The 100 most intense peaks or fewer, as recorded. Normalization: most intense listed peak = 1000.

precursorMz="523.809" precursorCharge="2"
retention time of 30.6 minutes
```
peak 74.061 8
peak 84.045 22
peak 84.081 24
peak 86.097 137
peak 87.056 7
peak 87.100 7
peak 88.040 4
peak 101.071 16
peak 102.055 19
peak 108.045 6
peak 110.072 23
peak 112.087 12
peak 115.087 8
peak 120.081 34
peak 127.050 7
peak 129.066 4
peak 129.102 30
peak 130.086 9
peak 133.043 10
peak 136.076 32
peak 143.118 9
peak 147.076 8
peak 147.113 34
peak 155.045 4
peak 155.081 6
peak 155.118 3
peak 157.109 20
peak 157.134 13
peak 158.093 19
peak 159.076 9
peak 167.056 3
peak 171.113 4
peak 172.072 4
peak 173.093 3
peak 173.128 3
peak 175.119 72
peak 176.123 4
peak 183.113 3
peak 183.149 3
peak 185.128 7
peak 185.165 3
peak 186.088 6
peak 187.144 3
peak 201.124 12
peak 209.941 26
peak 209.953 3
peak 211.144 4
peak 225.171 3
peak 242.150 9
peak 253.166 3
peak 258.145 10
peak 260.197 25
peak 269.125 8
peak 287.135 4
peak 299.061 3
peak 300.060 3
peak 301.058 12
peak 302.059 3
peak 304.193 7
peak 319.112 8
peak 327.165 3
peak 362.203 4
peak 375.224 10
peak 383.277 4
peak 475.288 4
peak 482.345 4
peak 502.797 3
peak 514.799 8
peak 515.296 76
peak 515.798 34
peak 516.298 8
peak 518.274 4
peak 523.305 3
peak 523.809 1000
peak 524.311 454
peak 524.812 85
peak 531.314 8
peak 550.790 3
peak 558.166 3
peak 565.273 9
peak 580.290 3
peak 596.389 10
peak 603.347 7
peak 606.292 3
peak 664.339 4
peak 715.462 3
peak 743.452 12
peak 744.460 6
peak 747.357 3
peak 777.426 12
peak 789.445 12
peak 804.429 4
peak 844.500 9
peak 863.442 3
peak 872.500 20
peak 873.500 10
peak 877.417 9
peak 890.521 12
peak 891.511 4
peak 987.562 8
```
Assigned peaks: y(1) = 175.119, y(5) = 565.273, y(6) = 664.339, y(7) = 777.426, b(3) = 383.277, b(4) = 482.345, b(6) = 596.389, b(7) = 743.452, b(8) = 872.500, y(1)-18 = 157.109, y(1)-17 = 158.093, y(2)-17 = 287.135, b(2)-17 = 253.166, a(7) = 715.462, a(8) = 844.500, prec-18(2+) = 514.799, prec-17(2+) = 515.296, prec(2+) = 523.809, imm(E-18) = 84.045, imm(L/I) = 86.097, imm(E) = 102.055, imm(R-17) = 112.087, imm(F) = 120.081, imm(L/I) M+1 = 87.100, y(1) M+1 = 176.123, prec-17(2+) M+1 = 515.798, prec-17(2+) M+2 = 516.298, prec(2+) M+1 = 524.311, prec(2+) M+2 = 524.812, b(7) M+1 = 744.460, b(8) M+1 = 873.500
Suggested sequence: RLIVGGFER
P(correct): 0.99
Modified residues: none; Explained intensity: 79%; Cleavages seen: 6 of 8; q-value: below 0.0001; Protein match: Lysine--tRNA ligase (lysS, Q0KCG3); Observed mass: 1045.603 Da

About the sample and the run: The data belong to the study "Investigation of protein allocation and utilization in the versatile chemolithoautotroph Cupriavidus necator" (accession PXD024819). The sample comes from Cupriavidus necator H16. Recorded for this sample: strain: H16 (DSM 428); genome: GCA_000009285.2; material: whole cells; setting: chemostat steady state; medium: minimal medium, ammonium limitation (fructose carbon source); dilution rate: 0.20 per hour. Digestion: trypsin. Measured on Q Exactive HF (HCD).